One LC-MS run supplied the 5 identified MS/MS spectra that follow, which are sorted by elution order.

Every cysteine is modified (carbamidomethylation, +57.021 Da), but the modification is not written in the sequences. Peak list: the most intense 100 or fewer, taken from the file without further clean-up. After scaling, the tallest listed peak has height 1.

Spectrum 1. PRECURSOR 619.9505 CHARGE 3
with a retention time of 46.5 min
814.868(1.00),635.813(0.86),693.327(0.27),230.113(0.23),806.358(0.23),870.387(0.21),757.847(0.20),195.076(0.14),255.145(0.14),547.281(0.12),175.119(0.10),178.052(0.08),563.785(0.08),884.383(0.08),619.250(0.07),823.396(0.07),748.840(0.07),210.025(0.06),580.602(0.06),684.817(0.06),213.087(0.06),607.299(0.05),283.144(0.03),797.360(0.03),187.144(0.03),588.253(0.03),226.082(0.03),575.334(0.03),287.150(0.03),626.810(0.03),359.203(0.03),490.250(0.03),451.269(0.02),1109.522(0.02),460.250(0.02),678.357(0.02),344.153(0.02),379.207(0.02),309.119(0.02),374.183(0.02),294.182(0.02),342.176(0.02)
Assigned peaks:
y(1) 175.119
y(3) 359.203
y(4) 460.250
y(5) 547.281
y(7) 823.396
y(8)(2+) 490.250
y(9)(2+) 563.785
y(10)(2+) 607.299
y(11)(2+) 635.813
y(12)(2+) 693.327
y(13)(2+) 757.847
y(14)(2+) 814.868
b(2) 230.113
b(3) 344.153
y(2)-17 255.145
y(3)-17 342.176
y(11)-18(2+) 626.810
y(12)-17(2+) 684.817
y(13)-18(2+) 748.840
y(15)-17(2+) 870.387
b(2)-17 213.087
What it could be:
* TQNEDGSFREFSTSPR 0.99

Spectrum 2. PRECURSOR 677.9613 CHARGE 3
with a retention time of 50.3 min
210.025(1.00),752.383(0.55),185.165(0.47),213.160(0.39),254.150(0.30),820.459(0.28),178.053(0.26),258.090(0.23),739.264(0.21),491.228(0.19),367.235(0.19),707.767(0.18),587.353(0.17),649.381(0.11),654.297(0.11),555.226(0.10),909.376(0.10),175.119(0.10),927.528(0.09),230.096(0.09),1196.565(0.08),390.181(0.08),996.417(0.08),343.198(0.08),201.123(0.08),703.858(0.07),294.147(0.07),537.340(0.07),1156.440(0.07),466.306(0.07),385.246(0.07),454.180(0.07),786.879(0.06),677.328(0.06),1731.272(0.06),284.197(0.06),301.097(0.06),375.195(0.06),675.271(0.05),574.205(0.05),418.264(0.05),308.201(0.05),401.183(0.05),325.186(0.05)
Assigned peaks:
y(2) 294.147
y(3) 454.180
y(4) 555.226
y(5) 654.297
y(12)(2+) 739.264
b(2) 213.160
b(3) 284.197
b(4) 385.246
y(3)-64 390.181
y(4)-64 491.228
y(8)-64 909.376
y(9)-64 996.417
y(10)-64 1156.440
b(4)-18 367.235
b(5)-18 466.306
b(6)-18 537.340
a(2) 185.165
int(ATVA) 343.198
What it could be:
* IVATVAPCCSGDM(+15.99)VTCM(+15.99)K 0.90

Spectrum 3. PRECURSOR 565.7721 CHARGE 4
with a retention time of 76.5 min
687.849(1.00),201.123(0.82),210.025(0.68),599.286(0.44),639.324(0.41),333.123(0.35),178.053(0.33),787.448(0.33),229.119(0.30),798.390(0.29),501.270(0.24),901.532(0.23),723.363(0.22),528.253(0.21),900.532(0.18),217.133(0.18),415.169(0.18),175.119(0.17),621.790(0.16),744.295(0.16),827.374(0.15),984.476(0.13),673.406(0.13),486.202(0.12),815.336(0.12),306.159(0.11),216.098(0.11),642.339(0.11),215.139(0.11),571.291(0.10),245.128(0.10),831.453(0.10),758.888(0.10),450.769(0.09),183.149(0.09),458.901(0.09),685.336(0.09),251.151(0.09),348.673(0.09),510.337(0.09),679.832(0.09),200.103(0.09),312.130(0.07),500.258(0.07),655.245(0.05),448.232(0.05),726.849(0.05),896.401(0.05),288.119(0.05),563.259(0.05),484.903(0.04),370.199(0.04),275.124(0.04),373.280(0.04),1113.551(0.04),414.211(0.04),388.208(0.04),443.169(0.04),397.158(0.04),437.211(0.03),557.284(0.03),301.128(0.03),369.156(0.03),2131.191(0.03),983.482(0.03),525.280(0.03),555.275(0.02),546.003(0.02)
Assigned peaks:
y(1) 175.119
y(7)(2+) 501.270
y(9)(2+) 639.324
y(10)(2+) 687.849
y(10)(3+) 458.901
y(11)(2+) 723.363
y(12)(2+) 758.888
b(3) 312.130
b(4) 443.169
b(7) 744.295
b(8) 815.336
y(4)-17 571.291
y(5)-17 685.336
y(8)-17 1113.551
y(8)-17(2+) 557.284
b(6)-18 655.245
int(WLN) 414.211
int(NEQR) 528.253
What it could be:
* SSHMTEAAAPFEWLNEQRR 0.90

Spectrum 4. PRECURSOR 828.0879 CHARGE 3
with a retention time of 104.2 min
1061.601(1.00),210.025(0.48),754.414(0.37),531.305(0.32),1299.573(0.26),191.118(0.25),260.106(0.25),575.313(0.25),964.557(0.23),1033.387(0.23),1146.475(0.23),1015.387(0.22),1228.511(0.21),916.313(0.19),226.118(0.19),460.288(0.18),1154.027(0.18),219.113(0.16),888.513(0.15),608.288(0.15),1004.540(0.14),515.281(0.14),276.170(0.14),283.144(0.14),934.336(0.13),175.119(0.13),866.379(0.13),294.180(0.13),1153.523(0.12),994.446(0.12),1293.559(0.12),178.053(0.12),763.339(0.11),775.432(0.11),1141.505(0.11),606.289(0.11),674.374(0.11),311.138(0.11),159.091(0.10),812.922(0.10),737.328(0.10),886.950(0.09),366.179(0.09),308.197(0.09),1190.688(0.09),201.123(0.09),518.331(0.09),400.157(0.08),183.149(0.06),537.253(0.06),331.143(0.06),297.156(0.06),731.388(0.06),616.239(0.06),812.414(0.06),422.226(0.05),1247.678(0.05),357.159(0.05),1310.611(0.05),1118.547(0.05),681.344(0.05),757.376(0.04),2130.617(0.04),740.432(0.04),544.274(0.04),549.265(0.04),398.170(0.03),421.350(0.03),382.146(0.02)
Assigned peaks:
y(2) 294.180
y(4) 544.274
y(6) 754.414
y(8) 964.557
y(9) 1061.601
y(9)(2+) 531.305
b(3) 400.157
b(5) 616.239
b(8) 934.336
b(9) 1033.387
b(10) 1146.475
b(11) 1293.559
y(2)-18 276.170
b(3)-18 382.146
b(8)-18 916.313
b(9)-18 1015.387
int(PPL) 308.197
int(SYF) 398.170
int(PPLPI) 518.331
What it could be:
* FDHDTCGTVLFKPPLPISYFK 0.99
Further peaks fit a co-eluting peptide: MPQASFQEMGGMVDK [z=2] - b(3) 357.159, y(6) 606.289, y(7) 737.328, y(8) 866.379, y(10) 1141.505, y(12) 1299.573

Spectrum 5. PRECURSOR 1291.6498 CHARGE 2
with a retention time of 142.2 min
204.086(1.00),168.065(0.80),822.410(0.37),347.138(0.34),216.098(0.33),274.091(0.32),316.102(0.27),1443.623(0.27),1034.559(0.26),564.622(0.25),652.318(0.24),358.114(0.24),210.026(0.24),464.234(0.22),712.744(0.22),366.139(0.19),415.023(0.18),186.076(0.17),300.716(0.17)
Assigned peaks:
y(4) 464.234
y(6) 652.318
y(8) 822.410
y(10) 1034.559
b(2) 216.098
b(3) 347.138
What it could be:
* TNMVLQDSITQWMVLGISTSETK 0.90

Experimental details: The sample derives from Salmo salar. Plasma diluted to 40 µg protein, in-solution trypsin digestion, ZipTip C18 cleanup; nanoLC on 50 cm Acclaim PepMap C18 coupled to Q Exactive, DDA top-10 HCD, label-free MS1 quantification with MaxQuant. Sample conditions: material: blood plasma. Digestion: trypsin. MS/MS acquired on Q Exactive.